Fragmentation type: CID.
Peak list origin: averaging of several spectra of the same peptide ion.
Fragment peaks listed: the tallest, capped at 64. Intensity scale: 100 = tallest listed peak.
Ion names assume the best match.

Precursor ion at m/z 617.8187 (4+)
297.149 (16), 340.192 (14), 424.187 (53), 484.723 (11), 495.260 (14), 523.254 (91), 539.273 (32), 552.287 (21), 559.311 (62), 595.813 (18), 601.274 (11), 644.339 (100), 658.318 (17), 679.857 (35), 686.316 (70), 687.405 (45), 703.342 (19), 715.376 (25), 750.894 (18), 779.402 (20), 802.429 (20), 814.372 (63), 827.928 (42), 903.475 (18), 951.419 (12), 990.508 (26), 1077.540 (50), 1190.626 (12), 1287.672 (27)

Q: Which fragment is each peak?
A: internal-PGAA (297.149), b4 (424.187), b9++ (484.723), a5 (495.260), b5 (523.254), y10++ (539.273), y17+++ (552.287), y5 (559.311), y11++ (595.813), internal-PISSTD (601.274), y12++ (644.339), a6 (658.318), y13++ (679.857), b6 (686.316), y6 (687.405), y14++ (715.376), y15++ (750.894), y16++ (779.402), y7 (802.429), b7 (814.372), y17++ (827.928), y8 (903.475), b9-NH3 (951.419), y9 (990.508), y10 (1077.540), y11 (1190.626), y12 (1287.672)

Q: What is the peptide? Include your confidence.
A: ASHQVYQPGAAAPISSTDKPISSR, 0.99

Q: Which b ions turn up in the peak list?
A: b4, b5, b6, b7 and b9.

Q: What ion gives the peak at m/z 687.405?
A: Peak at m/z 687.405, assigned y6: the last 6 residues (KPISSR), charge 1+.

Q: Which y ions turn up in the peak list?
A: y5, y6, y7, y8, y9, y10, y11, y12, y13, y14, y15, y16 and y17.